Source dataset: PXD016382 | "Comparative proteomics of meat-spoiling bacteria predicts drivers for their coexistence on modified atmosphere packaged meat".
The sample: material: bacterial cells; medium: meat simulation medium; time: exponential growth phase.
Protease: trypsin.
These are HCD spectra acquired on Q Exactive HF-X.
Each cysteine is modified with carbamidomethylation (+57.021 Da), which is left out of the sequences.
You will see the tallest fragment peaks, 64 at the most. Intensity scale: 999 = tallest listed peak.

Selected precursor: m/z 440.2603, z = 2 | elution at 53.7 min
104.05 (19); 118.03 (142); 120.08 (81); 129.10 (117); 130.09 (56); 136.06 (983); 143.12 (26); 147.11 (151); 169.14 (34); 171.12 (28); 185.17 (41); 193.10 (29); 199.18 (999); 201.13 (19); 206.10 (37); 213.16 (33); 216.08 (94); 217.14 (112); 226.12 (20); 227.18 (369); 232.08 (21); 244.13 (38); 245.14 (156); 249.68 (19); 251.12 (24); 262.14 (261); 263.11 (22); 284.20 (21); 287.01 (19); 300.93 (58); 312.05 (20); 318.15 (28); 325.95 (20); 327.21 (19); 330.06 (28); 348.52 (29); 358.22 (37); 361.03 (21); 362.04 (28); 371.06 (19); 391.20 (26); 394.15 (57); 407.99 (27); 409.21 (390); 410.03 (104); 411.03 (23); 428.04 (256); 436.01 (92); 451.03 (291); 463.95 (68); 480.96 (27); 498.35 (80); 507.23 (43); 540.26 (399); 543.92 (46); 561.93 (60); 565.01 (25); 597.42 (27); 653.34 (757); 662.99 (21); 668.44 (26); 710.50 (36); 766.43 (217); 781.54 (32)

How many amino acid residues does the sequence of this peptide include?
Length: 7 residues.

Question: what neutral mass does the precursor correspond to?
878.506 Da, the result of (m/z minus 1.00728) times 2.

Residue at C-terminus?
Lysine (K).

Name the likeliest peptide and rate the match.
LLIMFDK
Probability correct: 0.99

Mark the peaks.
ion	m/z
immonium M	104.05
immonium F	120.08
y1-H2O	129.10
y1-NH3	130.09
y1	147.11
a2	199.18
int IM-CO	217.14
b2	227.18
y2-H2O	244.13
int IM	245.14
y2	262.14
int FD	263.11
int LIM	358.22
y3-H2O	391.20
int MFD	394.15
y3	409.21
int IMFD	507.23
y4	540.26
y5	653.34
y6	766.43

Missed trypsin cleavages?
No.

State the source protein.
PIL3_5 (BN424_pb0005, A0A1Z5AZ60, Carnobacterium maltaromaticum), residues 34 to 40.

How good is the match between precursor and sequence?
The m/z should be 440.2541 in theory, so the error is +14.2 ppm.